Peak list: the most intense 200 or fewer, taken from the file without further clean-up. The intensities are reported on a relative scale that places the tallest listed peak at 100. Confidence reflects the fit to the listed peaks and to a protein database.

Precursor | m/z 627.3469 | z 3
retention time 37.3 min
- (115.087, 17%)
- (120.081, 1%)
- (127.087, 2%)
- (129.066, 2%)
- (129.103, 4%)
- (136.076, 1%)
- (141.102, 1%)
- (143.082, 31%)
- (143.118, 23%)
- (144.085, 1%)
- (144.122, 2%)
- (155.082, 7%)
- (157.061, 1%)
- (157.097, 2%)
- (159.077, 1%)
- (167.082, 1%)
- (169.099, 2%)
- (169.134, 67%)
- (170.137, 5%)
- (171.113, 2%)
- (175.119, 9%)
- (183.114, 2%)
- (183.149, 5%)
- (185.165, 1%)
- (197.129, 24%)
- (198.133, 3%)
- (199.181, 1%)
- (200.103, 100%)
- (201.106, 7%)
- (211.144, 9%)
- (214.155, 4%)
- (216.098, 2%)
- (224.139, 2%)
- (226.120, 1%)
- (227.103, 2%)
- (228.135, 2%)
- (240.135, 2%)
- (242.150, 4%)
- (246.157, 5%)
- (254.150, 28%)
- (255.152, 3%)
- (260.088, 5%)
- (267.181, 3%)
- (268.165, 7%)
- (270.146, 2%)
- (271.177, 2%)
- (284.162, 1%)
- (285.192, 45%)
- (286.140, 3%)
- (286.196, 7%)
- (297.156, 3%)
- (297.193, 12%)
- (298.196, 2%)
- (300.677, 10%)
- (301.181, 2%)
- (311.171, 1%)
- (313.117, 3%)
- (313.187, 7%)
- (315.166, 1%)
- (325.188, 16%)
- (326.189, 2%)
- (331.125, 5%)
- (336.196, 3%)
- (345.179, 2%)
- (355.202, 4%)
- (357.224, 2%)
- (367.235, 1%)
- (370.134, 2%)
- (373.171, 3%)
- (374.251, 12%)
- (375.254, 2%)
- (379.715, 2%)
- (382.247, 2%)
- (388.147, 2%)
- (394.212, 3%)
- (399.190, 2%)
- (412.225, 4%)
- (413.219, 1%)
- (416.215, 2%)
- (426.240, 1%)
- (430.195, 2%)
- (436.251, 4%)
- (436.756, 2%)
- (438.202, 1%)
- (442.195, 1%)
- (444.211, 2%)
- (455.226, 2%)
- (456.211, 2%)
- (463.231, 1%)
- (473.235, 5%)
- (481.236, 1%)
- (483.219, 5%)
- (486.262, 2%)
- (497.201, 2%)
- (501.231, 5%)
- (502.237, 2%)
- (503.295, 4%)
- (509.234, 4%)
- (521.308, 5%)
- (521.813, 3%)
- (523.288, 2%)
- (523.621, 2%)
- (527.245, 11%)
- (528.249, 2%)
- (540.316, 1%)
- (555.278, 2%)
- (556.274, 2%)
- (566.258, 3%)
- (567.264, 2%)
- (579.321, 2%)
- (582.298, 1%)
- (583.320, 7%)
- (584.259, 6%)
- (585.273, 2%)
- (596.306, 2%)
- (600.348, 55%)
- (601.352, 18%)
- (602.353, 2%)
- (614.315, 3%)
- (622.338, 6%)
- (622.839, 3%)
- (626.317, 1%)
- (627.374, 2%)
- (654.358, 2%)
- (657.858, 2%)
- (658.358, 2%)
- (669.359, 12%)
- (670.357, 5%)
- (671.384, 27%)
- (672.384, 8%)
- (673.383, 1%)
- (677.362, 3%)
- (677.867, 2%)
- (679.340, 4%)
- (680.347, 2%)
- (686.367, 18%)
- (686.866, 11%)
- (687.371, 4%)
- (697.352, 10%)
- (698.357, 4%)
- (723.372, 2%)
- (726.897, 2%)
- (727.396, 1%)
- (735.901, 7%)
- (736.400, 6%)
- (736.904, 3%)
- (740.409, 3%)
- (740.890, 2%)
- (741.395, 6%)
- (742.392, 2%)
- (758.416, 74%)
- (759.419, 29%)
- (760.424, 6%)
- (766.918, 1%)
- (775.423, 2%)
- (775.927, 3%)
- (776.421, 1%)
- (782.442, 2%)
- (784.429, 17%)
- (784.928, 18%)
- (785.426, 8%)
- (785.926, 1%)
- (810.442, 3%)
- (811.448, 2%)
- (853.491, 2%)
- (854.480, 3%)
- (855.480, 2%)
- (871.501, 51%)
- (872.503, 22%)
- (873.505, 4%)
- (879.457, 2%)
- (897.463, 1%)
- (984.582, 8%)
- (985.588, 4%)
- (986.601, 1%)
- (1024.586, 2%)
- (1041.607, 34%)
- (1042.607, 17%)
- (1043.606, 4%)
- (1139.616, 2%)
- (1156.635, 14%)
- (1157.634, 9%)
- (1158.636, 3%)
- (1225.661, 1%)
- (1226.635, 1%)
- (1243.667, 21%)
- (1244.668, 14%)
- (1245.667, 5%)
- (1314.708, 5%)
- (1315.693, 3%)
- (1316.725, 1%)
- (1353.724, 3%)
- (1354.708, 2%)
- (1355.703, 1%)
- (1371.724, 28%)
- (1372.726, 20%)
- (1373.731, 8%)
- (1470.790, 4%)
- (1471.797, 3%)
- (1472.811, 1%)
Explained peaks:
y1+ 175.119
y2+ 246.157
y3+ 374.251
y4+ 503.295
y5+ 600.348
y5++ 300.677
y6+ 671.384
y6++ 336.196
y7+ 758.416
y7++ 379.715
y8+ 871.501
y8++ 436.251
y9+ 984.582
y10+ 1041.607
y10++ 521.308
y11+ 1156.635
y12+ 1243.667
y12++ 622.338
y13+ 1314.708
y13++ 657.858
y14+ 1371.724
y14++ 686.367
y15+ 1470.790
y15++ 735.901
y16++ 784.429
b2+ 143.082
b3+ 200.103
b4+ 313.187
y3-NH3+ 357.224
y5-NH3+ 583.320
y6-NH3+ 654.358
y7-H2O+ 740.409
y7-NH3+ 741.395
y8-H2O+ 853.491
y8-NH3+ 854.480
y10-NH3+ 1024.586
y11-NH3+ 1139.616
y12-H2O+ 1225.661
y12-NH3+ 1226.635
y14-H2O+ 1353.724
y14-NH3+ 1354.708
y14-H2O++ 677.362
y15-H2O++ 726.897
y16-H2O++ 775.423
a2+ 115.087
a4+ 285.192
int AG 129.066
int VG-CO 129.103
int AP-CO 141.102
int GL-CO 143.118
int VG 157.097
int AS 159.077
int AP 169.099
int PV-CO 169.134
int GL 171.113
int LP-CO 183.149
int PV 197.129
int LP 211.144
int GAS 216.098
int PE 227.103
int VGA 228.135
int AGL 242.150
int PVG 254.150
int SDG 260.088
int GLP 268.165
int DGL 286.140
int VGAS 315.166
int PVGA 325.188
int GASD 331.125
int GLPV 367.235
int SDGL 373.171
int PVGASD 527.245
b2+ 13C 144.085
int GL-CO 13C 144.122
int PV-CO 13C 170.137
int PV 13C 198.133
b3+ 13C 201.106
int PVG 13C 255.152
a4+ 13C 286.196
y5++ 13C 301.181
int PVGA 13C 326.189
y3+ 13C 375.254
y8++ 13C 436.756
y10++ 13C 521.813
int PVGASD 13C 528.249
y5+ 13C 601.352
y5+ 13C2 602.353
y12++ 13C 622.839
y13++ 13C 658.358
y6+ 13C 672.384
y6+ 13C2 673.383
y14-H2O++ 13C 677.867
y14++ 13C 686.866
y14++ 13C2 687.371
y15-H2O++ 13C 727.396
y15++ 13C 736.400
y15++ 13C2 736.904
y7-NH3+ 13C 742.392
y7+ 13C 759.419
y7+ 13C2 760.424
y16-H2O++ 13C 775.927
y16-H2O++ 13C2 776.421
y16++ 13C 784.928
y16++ 13C2 785.426
y16++ 13C3 785.926
y8-NH3+ 13C 855.480
y8+ 13C 872.503
y8+ 13C2 873.505
y9+ 13C 985.588
y10+ 13C 1042.607
y10+ 13C2 1043.606
y11+ 13C 1157.634
y11+ 13C2 1158.636
y12+ 13C 1244.668
y12+ 13C2 1245.667
y14-NH3+ 13C 1355.703
y14+ 13C 1372.726
y14+ 13C2 1373.731
y15+ 13C 1471.797
y15+ 13C2 1472.811
Matches:
1. AAGLPVGASDGLLSAPEKAR (confident, 99%)
Modifications: none
Theoretical neutral mass: 1879.0163 Da
Share of listed intensity explained: 85%
Neutral mass: 1879.019 Da
Residues the ladder does not order: none

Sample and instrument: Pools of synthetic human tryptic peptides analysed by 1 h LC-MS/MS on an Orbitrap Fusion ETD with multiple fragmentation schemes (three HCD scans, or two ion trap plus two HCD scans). Experimental condition: run type: standard. Fragmentation was done with HCD. The sample consists of synthetic peptides.